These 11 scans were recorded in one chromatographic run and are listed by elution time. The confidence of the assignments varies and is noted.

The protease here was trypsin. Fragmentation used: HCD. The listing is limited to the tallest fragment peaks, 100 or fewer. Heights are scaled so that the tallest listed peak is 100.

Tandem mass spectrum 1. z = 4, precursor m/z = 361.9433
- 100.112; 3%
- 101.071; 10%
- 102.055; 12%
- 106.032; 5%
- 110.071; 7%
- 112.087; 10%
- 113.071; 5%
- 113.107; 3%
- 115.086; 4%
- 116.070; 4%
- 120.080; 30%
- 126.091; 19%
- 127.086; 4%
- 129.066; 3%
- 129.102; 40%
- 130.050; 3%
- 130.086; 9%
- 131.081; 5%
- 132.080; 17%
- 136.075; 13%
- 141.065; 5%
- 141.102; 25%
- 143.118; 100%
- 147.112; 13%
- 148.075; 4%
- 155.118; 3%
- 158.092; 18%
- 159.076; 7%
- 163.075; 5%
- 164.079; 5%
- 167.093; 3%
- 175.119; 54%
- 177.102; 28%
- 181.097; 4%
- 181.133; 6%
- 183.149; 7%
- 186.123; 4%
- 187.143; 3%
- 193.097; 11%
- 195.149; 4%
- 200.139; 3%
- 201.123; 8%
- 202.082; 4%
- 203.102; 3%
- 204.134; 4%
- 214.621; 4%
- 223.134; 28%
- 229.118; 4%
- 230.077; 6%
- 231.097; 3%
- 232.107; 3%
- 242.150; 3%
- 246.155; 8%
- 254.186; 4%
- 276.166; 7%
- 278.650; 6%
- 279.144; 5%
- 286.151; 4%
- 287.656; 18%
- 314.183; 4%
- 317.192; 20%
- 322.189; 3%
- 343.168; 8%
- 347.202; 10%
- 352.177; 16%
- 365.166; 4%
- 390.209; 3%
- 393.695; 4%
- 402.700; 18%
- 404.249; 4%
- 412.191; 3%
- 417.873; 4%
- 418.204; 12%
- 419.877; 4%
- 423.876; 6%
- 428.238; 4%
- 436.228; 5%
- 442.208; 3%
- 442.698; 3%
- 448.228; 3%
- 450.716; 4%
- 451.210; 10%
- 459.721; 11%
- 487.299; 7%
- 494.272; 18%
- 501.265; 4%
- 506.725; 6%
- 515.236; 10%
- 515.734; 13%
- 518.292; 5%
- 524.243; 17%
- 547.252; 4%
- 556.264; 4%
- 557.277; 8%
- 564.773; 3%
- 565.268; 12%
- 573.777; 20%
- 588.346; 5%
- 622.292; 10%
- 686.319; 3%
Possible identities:
1) [Carbamidomethyl]-IKVENTEENRR (75%)
Measured neutral mass: 1443.744 Da
Identified fragments: 143.12 -> a1; 175.12 -> y1; 223.13 -> y3++; 141.10 -> b2-H2O++; 573.78 -> y9++; 402.70 -> y6++; 158.09 -> y1-NH3; 287.66 -> y4++; 524.24 -> y8++; 352.18 -> y5++; 515.73 -> y8-NH3++; 102.06 -> E immonium; 565.27 -> y9-NH3++; 459.72 -> y7++; 112.09 -> R-NH3 immonium; 515.24 -> y8-H2O++; 451.21 -> y7-NH3++; 343.17 -> y5-H2O++; 201.12 -> VE-CO internal; 557.28 -> y4-NH3; 278.65 -> y4-H2O++; 436.23 -> b7++; 279.14 -> y4-NH3++; 450.72 -> y7-H2O++; 428.24 -> y3-NH3; 229.12 -> VE internal; 214.62 -> y3-NH3++; 393.70 -> y6-H2O++; 203.10 -> TE-CO internal; 686.32 -> y5-NH3; 564.77 -> y9-H2O++; 231.10 -> TE internal

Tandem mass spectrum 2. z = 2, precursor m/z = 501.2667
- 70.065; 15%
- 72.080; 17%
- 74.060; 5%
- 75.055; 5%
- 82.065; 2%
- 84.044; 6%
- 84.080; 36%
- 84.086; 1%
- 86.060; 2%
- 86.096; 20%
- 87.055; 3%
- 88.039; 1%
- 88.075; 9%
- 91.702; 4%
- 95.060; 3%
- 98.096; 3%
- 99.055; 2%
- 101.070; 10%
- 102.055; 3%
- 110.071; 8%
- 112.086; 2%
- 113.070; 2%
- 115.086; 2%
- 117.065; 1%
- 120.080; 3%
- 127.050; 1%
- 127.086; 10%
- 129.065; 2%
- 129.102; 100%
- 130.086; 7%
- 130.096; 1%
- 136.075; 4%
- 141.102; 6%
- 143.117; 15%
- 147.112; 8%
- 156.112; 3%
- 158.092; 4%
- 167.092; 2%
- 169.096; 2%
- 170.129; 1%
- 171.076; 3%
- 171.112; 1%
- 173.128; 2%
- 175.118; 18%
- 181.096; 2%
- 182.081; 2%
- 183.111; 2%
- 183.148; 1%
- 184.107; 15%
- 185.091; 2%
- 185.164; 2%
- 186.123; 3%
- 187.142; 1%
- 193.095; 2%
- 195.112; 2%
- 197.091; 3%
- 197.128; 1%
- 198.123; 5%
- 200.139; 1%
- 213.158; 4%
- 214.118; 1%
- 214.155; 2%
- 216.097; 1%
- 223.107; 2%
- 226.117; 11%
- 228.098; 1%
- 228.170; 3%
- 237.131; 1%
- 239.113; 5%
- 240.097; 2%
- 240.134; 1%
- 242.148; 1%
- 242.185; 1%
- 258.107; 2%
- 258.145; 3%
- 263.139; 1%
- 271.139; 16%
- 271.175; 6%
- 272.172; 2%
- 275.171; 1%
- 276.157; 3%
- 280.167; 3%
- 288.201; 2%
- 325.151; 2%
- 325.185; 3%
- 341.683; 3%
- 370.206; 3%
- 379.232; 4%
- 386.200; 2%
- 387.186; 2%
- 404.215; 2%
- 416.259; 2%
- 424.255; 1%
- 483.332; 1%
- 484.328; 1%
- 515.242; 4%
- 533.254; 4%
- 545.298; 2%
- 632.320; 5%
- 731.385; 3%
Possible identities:
1) [Carbamidomethyl]-VNVVEQEK (75%)
Measured neutral mass: 1000.519 Da
Identified fragments: 129.10 -> a1; 84.08 -> K-NH3 immonium; 72.08 -> V immonium; 271.14 -> b2; 101.07 -> Q immonium; 147.11 -> y1; 130.09 -> y1-NH3; 84.04 -> E-H2O immonium; 632.32 -> y5; 515.24 -> y4-H2O; 533.25 -> y4; 731.39 -> y6; 370.21 -> b3; 87.06 -> N immonium; 102.06 -> E immonium; 258.15 -> y2-H2O; 276.16 -> y2; 387.19 -> y3-NH3; 404.22 -> y3; 386.20 -> y3-H2O

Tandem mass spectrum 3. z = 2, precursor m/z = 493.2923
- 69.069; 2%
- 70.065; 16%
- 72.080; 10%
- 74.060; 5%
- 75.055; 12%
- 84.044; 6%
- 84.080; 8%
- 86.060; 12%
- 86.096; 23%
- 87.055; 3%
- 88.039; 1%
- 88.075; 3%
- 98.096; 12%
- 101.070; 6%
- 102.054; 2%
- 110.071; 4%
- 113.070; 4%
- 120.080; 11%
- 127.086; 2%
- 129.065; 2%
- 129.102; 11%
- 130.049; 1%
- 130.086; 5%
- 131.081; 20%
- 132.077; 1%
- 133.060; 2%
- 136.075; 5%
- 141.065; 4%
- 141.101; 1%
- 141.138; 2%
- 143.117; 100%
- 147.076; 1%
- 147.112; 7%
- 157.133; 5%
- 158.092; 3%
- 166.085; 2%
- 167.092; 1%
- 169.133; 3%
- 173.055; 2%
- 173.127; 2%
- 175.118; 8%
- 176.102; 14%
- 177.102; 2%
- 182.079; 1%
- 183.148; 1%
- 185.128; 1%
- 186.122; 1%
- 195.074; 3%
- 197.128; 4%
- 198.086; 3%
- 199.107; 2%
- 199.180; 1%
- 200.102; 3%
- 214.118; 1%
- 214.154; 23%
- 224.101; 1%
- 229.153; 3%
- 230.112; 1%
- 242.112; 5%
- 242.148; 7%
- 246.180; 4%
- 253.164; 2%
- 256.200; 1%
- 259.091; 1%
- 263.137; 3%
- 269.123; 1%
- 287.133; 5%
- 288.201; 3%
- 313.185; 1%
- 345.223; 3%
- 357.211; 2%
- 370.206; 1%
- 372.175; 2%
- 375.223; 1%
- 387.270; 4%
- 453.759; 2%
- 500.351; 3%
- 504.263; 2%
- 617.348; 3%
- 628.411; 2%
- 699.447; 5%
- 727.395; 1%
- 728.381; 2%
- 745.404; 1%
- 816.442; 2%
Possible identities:
1) [Carbamidomethyl]-TQAQIVLR (75%)
Measured neutral mass: 984.570 Da
Identified fragments: 86.10 -> L/I immonium; 131.08 -> a1; 72.08 -> V immonium; 175.12 -> y1; 101.07 -> Q immonium; 84.04 -> Q-NH3 immonium; 699.45 -> y6; 287.13 -> b2; 74.06 -> T immonium; 387.27 -> y3; 500.35 -> y4; 158.09 -> y1-NH3; 288.20 -> y2; 628.41 -> y5; 269.12 -> b2-H2O

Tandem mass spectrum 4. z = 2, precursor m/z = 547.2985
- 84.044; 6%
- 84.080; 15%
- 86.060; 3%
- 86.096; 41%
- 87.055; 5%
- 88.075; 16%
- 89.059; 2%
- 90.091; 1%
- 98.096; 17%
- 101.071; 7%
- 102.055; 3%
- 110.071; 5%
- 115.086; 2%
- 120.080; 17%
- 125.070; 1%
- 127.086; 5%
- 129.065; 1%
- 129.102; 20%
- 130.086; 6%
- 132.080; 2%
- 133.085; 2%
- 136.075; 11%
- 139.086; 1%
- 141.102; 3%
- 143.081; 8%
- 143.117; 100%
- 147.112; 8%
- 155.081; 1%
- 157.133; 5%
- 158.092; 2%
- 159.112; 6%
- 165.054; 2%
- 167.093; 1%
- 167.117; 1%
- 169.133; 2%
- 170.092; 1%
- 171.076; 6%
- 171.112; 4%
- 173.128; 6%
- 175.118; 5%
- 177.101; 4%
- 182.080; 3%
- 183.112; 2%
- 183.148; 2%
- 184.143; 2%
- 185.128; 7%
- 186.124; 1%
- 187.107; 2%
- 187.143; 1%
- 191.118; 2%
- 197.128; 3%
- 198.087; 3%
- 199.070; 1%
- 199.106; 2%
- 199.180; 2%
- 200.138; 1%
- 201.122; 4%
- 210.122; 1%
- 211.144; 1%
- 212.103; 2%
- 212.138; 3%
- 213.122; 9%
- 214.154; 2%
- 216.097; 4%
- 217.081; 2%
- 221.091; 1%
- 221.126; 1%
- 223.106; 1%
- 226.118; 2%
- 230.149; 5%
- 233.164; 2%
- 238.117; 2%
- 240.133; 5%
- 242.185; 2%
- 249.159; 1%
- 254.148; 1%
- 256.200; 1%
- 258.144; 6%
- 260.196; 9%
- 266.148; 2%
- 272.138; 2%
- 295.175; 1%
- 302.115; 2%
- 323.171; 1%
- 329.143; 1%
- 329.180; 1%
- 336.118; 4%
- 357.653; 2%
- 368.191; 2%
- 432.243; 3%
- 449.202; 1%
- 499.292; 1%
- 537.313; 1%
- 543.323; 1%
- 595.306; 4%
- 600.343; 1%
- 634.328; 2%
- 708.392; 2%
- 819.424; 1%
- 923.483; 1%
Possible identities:
1) [Carbamidomethyl]-ISQLYGDLK (75%)
Measured neutral mass: 1092.582 Da
Identified fragments: 143.12 -> a1; 86.10 -> L/I immonium; 129.10 -> y1-H2O; 84.08 -> K-NH3 immonium; 136.08 -> Y immonium; 260.20 -> y2; 147.11 -> y1; 101.07 -> Q immonium; 258.14 -> b2; 84.04 -> Q-NH3 immonium; 130.09 -> y1-NH3; 230.15 -> a2; 240.13 -> b2-H2O; 336.12 -> YGD internal; 171.11 -> b1; 595.31 -> y5; 216.10 -> SQ internal; 198.09 -> SQ-H2O internal; 432.24 -> y4; 368.19 -> b3-H2O; 708.39 -> y6; 242.19 -> y2-H2O; 819.42 -> y7-NH3; 923.48 -> y8; 329.18 -> SQL internal; 221.09 -> YG internal; 449.20 -> LYGD internal

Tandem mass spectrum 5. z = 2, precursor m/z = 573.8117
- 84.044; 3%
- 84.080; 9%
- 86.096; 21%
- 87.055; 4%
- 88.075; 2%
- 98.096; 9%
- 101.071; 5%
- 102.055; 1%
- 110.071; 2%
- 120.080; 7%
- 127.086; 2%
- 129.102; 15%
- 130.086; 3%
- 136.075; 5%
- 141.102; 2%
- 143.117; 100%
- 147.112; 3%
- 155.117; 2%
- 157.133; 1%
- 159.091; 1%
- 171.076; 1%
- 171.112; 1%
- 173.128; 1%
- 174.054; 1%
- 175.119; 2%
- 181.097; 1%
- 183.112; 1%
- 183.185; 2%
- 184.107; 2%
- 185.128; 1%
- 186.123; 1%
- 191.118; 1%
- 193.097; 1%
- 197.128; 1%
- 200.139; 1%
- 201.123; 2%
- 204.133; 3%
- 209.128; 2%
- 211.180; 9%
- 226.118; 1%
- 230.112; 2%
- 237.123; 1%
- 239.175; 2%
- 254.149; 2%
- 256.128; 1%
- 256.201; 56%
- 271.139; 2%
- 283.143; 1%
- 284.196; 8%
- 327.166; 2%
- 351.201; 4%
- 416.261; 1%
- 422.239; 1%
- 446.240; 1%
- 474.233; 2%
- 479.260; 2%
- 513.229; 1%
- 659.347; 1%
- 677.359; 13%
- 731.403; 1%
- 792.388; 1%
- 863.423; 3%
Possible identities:
1) [Carbamidomethyl]-LLADPTGAFGK (90%)
Elemental formula: C52H83N13O16
Precursor error: +0.7 ppm
Share of listed intensity explained: 76%
Bond coverage: 9 of 10
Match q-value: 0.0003
Measured neutral mass: 1145.609 Da
Identified fragments: 143.12 -> a1; 256.20 -> a2; 86.10 -> L/I immonium; 129.10 -> y1-H2O; 677.36 -> y7; 84.08 -> K-NH3 immonium; 284.20 -> b2; 120.08 -> F immonium; 351.20 -> y3; 147.11 -> y1; 863.42 -> y9; 204.13 -> y2; 130.09 -> y1-NH3; 479.26 -> y5; 327.17 -> PTGA internal; 230.11 -> TGA internal; 474.23 -> PTGAF internal; 792.39 -> y8; 186.12 -> y2-H2O; 659.35 -> y7-H2O; 185.13 -> LA internal; 157.13 -> LA-CO internal; 171.11 -> b1; 422.24 -> y4; 256.13 -> PTG internal

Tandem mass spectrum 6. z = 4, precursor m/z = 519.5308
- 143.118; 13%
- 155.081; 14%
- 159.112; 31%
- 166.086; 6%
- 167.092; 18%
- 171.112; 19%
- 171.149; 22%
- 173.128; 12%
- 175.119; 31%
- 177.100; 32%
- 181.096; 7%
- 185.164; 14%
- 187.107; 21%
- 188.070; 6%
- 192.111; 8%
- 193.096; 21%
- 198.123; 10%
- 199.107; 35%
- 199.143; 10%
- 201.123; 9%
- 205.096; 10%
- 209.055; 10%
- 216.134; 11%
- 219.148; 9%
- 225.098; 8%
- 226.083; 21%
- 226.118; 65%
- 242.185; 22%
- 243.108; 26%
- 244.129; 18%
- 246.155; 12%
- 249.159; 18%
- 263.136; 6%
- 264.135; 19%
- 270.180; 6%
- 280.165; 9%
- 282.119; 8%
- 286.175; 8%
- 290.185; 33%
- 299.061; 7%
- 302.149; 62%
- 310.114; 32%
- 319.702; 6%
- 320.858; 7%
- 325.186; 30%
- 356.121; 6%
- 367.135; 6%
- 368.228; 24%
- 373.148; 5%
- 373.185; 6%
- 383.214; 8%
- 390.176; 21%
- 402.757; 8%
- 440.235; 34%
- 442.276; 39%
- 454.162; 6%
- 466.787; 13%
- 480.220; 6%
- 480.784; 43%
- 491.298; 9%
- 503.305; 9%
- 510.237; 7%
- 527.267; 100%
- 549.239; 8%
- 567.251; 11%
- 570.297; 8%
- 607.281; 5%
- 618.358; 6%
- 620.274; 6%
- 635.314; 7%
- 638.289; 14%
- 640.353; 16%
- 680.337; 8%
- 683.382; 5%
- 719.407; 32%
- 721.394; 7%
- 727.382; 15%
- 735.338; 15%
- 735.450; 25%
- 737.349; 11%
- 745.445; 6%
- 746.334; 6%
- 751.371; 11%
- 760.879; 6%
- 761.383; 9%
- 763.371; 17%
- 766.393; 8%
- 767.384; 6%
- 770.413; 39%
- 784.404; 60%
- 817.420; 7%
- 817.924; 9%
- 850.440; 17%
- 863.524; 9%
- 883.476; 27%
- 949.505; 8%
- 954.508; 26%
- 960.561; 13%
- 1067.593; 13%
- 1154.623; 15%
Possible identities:
1) [Carbamidomethyl]-VSVVLGGDHSLAVGSISGHAR (70%)
Measured neutral mass: 2074.094 Da
Identified fragments: 527.27 -> y5; 226.12 -> b2-H2O; 784.40 -> y8; 440.24 -> y4; 310.11 -> GDH internal; 175.12 -> y1; 325.19 -> b3-H2O; 883.48 -> y9; 954.51 -> y10; 264.14 -> y5++; 244.13 -> b2; 640.35 -> y6; 1154.62 -> y12; 727.38 -> y7; 1067.59 -> y11; 246.16 -> y2; 216.13 -> a2; 817.92 -> y17++ M+1; 761.38 -> y16++ M+1; 286.18 -> SVV internal; 282.12 -> SGH internal; 192.11 -> y3++; 383.21 -> y3; 766.39 -> y8-H2O; 817.42 -> y17++; 510.24 -> y5-NH3; 760.88 -> y16++; 367.14 -> GGDH internal; 270.18 -> VLG internal; 767.38 -> y8-NH3

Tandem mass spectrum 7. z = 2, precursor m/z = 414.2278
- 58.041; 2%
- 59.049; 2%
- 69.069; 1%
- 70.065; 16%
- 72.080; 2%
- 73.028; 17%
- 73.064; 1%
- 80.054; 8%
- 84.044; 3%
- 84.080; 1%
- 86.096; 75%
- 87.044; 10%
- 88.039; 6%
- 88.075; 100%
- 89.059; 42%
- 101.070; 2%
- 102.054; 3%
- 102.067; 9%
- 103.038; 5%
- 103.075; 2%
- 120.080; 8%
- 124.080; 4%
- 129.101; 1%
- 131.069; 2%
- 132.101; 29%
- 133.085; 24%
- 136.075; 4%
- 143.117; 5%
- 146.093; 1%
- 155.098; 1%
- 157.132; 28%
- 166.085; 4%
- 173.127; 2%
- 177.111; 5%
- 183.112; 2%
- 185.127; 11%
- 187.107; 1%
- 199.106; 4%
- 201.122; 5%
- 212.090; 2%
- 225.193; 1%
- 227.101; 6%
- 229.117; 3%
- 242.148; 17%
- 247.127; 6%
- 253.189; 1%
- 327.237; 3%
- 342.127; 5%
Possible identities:
1) AIGLPEDL (90%)
Elemental formula: C37H62N8O13
Precursor error: -3.1 ppm
Share of listed intensity explained: 41%
Bond coverage: 4 of 7
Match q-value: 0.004
Measured neutral mass: 826.441 Da
Identified fragments: 86.10 -> L/I immonium; 132.10 -> y1; 157.13 -> a2; 242.15 -> b3; 70.07 -> P immonium; 185.13 -> b2; 247.13 -> y2; 88.04 -> D immonium; 342.13 -> PED internal; 229.12 -> y2-H2O; 102.05 -> E immonium; 84.04 -> E-H2O immonium

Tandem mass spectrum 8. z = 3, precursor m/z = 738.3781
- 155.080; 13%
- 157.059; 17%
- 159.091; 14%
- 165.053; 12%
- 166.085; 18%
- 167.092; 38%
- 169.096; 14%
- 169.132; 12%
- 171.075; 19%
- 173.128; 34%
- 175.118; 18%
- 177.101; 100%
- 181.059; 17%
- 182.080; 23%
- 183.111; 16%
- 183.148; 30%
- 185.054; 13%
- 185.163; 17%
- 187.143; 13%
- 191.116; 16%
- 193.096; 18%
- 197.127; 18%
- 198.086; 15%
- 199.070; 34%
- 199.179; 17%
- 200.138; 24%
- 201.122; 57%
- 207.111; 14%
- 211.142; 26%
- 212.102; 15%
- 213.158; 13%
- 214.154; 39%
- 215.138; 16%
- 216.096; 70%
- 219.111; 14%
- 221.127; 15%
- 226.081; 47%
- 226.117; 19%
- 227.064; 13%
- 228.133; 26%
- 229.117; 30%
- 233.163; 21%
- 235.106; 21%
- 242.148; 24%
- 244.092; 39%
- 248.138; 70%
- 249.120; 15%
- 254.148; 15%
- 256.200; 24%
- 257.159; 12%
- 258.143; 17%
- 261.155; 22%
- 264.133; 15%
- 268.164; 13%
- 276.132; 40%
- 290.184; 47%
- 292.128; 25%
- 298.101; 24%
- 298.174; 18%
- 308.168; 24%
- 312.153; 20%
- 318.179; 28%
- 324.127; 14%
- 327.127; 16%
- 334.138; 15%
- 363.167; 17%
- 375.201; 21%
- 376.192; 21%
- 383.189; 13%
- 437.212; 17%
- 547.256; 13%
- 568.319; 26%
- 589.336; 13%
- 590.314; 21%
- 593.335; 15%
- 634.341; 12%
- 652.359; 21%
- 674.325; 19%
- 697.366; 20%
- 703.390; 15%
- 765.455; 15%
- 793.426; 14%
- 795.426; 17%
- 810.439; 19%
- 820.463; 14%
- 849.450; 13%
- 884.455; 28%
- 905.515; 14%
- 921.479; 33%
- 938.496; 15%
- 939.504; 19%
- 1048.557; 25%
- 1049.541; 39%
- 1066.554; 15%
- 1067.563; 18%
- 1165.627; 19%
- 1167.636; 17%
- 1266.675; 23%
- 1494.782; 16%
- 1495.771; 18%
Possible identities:
1) NENTFLDLTVQQIEH[Carbamidomethyl]LNK (70%)
Measured neutral mass: 2212.112 Da
Identified fragments: 216.10 -> a2; 226.08 -> b2-H2O; 1049.54 -> y8-NH3; 244.09 -> b2; 921.48 -> y7-NH3; 568.32 -> y4; 1048.56 -> y8-H2O; 1266.68 -> y10; 261.16 -> y2; 697.37 -> y5; 810.44 -> y6; 1165.63 -> y9; 1067.56 -> y8 M+1; 795.43 -> y13-H2O++; 363.17 -> NTF internal; 437.21 -> IEH[Carbamidomethyl] internal; 1494.78 -> y12; 938.50 -> y7; 1066.55 -> y8; 793.43 -> y6-NH3; 227.06 -> b2-NH3

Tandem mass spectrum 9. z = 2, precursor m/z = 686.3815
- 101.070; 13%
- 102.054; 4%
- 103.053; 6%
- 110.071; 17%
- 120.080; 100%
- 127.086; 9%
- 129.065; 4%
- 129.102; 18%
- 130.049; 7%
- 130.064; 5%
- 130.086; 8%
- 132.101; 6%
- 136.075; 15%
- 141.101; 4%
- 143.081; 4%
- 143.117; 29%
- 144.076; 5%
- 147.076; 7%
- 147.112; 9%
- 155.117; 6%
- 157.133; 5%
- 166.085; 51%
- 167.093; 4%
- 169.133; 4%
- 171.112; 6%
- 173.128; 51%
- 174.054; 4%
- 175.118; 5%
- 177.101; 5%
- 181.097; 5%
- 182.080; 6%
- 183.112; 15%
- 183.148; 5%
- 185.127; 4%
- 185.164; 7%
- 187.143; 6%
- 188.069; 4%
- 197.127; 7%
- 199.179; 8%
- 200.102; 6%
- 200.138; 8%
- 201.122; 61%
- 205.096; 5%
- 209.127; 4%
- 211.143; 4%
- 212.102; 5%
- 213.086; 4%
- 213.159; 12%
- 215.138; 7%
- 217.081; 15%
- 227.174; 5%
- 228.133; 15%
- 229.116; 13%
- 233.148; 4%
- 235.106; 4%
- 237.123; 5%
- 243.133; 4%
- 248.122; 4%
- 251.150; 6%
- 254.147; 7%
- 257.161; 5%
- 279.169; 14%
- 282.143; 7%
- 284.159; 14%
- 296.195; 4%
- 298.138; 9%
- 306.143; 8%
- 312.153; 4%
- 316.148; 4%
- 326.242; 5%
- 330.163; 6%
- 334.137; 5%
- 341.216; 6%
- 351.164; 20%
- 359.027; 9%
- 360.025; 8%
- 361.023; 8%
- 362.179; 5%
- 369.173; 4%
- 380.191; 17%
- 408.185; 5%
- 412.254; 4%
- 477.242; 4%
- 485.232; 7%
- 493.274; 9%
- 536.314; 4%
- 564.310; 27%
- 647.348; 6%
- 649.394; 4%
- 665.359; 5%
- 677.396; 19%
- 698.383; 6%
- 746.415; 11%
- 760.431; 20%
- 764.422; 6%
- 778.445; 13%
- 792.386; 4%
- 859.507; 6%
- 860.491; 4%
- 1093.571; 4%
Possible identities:
1) LEHLAITVTDLF (99%)
Elemental formula: C64H102N14O19
Precursor error: +2.8 ppm
Share of listed intensity explained: 34%
Bond coverage: 8 of 11
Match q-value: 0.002
Measured neutral mass: 1370.748 Da
Identified fragments: 120.08 -> F immonium; 166.09 -> y1; 564.31 -> b5; 760.43 -> b7-H2O; 677.40 -> b6; 110.07 -> H immonium; 380.19 -> b3; 279.17 -> y2; 778.45 -> b7; 493.27 -> b4; 298.14 -> VTD-H2O internal; 215.14 -> a2; 330.16 -> TDL internal; 859.51 -> b8-H2O; 362.18 -> b3-H2O; 102.05 -> E immonium; 536.31 -> a5; 243.13 -> b2; 316.15 -> VTD internal; 312.15 -> TDL-H2O internal

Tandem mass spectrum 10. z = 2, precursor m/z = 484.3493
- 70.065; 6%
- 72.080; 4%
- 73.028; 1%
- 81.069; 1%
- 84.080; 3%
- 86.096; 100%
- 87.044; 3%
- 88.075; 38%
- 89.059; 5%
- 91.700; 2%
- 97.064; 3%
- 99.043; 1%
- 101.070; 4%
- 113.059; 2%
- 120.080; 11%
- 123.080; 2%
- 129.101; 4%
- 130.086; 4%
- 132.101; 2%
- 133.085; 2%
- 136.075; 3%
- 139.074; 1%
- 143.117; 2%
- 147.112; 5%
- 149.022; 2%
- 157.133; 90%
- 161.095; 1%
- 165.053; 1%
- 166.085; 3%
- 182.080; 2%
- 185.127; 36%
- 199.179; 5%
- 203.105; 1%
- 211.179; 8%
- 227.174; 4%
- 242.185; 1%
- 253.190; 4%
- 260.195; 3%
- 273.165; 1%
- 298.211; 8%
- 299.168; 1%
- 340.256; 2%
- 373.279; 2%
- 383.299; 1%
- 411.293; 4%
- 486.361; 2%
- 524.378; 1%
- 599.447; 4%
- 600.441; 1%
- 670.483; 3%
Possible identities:
1) ALLALLLLK (99%)
Elemental formula: C48H90N10O10
Precursor error: -0.1 ppm
Share of listed intensity explained: 70%
Bond coverage: 7 of 8
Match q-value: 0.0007
Measured neutral mass: 966.684 Da
Identified fragments: 86.10 -> L/I immonium; 157.13 -> a2; 185.13 -> b2; 298.21 -> b3; 199.18 -> LL-CO internal; 147.11 -> y1; 411.29 -> LLAL internal; 227.17 -> LL internal; 599.45 -> y5; 129.10 -> y1-H2O; 130.09 -> y1-NH3; 670.48 -> y6; 84.08 -> K-NH3 immonium; 260.20 -> y2; 373.28 -> y3; 340.26 -> LLL internal; 486.36 -> y4; 242.19 -> y2-H2O

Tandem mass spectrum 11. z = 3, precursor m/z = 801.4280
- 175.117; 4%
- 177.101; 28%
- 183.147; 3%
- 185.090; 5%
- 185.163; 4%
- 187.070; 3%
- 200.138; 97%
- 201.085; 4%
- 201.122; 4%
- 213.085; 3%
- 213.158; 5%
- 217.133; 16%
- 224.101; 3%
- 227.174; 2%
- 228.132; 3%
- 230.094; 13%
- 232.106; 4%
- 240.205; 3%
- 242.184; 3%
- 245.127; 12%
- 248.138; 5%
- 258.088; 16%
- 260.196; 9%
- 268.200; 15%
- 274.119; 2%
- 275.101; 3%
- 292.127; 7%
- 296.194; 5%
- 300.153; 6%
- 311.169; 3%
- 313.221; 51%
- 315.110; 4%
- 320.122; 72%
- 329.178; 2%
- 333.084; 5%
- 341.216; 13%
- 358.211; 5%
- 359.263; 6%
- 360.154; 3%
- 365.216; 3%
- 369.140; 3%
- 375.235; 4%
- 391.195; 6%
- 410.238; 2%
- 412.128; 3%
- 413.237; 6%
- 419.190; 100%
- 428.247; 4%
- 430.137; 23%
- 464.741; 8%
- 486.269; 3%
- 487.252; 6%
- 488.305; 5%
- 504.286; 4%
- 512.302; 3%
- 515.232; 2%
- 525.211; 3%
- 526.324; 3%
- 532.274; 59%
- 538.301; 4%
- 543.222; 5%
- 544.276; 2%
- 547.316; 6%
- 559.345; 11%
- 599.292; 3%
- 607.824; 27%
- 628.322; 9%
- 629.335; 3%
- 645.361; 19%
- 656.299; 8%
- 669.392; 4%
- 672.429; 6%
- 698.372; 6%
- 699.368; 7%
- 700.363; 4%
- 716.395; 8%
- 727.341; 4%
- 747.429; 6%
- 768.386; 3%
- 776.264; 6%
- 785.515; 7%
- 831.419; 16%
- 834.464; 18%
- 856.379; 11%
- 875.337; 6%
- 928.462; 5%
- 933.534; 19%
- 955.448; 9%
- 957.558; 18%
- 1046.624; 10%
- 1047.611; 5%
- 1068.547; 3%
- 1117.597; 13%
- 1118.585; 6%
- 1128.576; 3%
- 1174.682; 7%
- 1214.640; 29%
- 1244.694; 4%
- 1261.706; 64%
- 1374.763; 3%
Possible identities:
1) [Carbamidomethyl]-FDVILADPFIPC[Carbamidomethyl]GDLLAEVLK (75%)
Measured neutral mass: 2401.262 Da
Identified fragments: 419.19 -> b3; 320.12 -> b2; 532.27 -> b4; 1214.64 -> y11; 177.10 -> a1; 607.82 -> y11++; 430.14 -> PC[Carbamidomethyl]GD internal; 645.36 -> b5; 957.56 -> y9; 217.13 -> PF-CO internal; 831.42 -> b7; 258.09 -> PC[Carbamidomethyl] internal; 1117.60 -> y10; 230.09 -> PC[Carbamidomethyl]-CO internal; 245.13 -> PF internal; 559.35 -> y5; 260.20 -> y2; 716.40 -> b6; 785.52 -> y7; 292.13 -> a2; 359.26 -> y3; 300.15 -> LAD internal; 413.24 -> ILAD internal; 391.20 -> a3; 672.43 -> y6; 488.31 -> y4; 358.21 -> PFI internal; 213.16 -> VI internal; 333.08 -> C[Carbamidomethyl]GD internal; 543.22 -> PC[Carbamidomethyl]GDL internal; 928.46 -> b8; 185.09 -> DP-CO internal; 315.11 -> PC[Carbamidomethyl]G internal; 185.16 -> VI-CO internal; 201.09 -> AE internal; 360.15 -> DPF internal; 213.09 -> DP internal; 187.07 -> AD internal; 242.18 -> y2-H2O; 227.17 -> IL internal